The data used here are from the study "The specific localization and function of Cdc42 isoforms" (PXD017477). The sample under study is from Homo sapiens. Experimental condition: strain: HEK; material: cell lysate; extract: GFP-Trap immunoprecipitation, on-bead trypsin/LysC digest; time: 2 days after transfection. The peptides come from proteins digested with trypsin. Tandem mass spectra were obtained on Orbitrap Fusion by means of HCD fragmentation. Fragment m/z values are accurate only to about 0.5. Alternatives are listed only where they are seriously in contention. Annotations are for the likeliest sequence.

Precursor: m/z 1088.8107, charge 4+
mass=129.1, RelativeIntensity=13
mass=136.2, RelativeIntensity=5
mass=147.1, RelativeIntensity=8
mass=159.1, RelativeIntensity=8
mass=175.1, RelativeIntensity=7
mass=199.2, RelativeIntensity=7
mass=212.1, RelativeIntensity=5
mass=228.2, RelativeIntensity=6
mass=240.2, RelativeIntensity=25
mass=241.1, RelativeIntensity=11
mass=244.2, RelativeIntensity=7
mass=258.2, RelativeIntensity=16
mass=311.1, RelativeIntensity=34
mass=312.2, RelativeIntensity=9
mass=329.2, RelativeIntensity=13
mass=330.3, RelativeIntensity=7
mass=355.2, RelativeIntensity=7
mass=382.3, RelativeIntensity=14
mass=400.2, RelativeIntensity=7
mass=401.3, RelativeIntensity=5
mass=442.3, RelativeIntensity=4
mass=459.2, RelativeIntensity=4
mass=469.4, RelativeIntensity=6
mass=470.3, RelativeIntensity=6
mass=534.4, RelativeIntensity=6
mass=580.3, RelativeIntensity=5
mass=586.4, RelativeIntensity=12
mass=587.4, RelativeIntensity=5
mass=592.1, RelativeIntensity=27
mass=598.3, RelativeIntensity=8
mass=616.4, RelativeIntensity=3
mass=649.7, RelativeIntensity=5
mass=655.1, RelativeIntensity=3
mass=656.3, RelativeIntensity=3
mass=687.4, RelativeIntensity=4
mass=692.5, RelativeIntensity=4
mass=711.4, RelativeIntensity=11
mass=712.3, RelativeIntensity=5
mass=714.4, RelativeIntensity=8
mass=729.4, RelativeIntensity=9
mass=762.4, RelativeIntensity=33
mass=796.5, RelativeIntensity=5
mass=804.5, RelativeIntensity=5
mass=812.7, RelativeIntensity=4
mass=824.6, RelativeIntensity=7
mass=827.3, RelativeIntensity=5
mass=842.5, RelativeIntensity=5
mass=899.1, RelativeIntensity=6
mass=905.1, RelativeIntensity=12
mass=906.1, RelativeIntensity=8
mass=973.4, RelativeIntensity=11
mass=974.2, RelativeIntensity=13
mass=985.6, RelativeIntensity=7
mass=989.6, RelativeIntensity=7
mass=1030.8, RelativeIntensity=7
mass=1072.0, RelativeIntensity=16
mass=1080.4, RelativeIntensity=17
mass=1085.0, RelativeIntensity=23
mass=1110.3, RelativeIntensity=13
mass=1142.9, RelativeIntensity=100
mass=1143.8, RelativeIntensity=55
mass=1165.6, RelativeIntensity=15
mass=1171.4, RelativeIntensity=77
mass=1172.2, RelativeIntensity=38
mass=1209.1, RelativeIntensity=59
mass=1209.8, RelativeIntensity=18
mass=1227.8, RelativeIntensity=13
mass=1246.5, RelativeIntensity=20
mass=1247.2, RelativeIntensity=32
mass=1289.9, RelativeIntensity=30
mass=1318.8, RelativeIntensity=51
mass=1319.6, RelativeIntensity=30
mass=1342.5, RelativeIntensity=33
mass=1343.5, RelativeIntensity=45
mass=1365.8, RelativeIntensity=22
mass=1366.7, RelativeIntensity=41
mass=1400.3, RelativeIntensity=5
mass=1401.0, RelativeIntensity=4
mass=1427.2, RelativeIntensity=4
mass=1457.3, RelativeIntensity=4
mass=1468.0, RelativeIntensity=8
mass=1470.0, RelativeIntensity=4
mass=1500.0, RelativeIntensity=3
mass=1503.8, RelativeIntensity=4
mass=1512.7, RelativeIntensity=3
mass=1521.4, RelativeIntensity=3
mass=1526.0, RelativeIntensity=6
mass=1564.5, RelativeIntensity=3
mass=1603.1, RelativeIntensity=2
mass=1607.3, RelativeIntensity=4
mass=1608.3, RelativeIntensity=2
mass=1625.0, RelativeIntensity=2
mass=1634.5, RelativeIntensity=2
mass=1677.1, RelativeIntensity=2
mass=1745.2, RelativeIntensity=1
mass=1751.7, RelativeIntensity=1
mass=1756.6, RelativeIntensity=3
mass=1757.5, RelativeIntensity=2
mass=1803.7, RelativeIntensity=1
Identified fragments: 175.1: y1; 459.2: y4; 534.4: y9 2+; 592.1: y10 2+; 1142.9: y20 2+; 1227.8: y22 2+; 1468.0: y26 2+; 1072.0: y28 3+; 1171.4: y31 3+; 1209.1: y32 3+; 1246.5: y33 3+; 1318.8: y35 3+; 258.2: b2; 329.2: b3; 400.2: b4; 616.4: b6; 729.4: b7; 842.5: b8; 985.6: b18 2+; 1365.8: b25 2+; 442.3: y4-NH3; 1165.6: y10-NH3; 240.2: b2-H2O; 311.1: b3-H2O; 382.3: b4-H2O; 469.4: b5-H2O; 598.3: b6-H2O; 711.4: b7-H2O; 762.4: y20 3+ or y13 2+; 973.4: y17 2+ or y26-NH3 3+; 1342.5: y24 2+ or y36 3+; 136.2: imm. Y
Sequences that fit:
1. EQAASELIGQLYDHITEAVPQLHGEVLLDDRTHLTIGNR, high, 99%
Modified residues: none
Mass error: -1.4 ppm
Matched intensity: 51%
Backbone bonds with an ion: 16 of 38
Protein's organism: Homo sapiens
Precursor neutral mass: 4351.214 Da
Residues the ladder does not order: E1-Q2, S5-E6, G9-L11, Y12-D13, H14-E17, P20-E25, V26-D29, R31-T35, I36-N38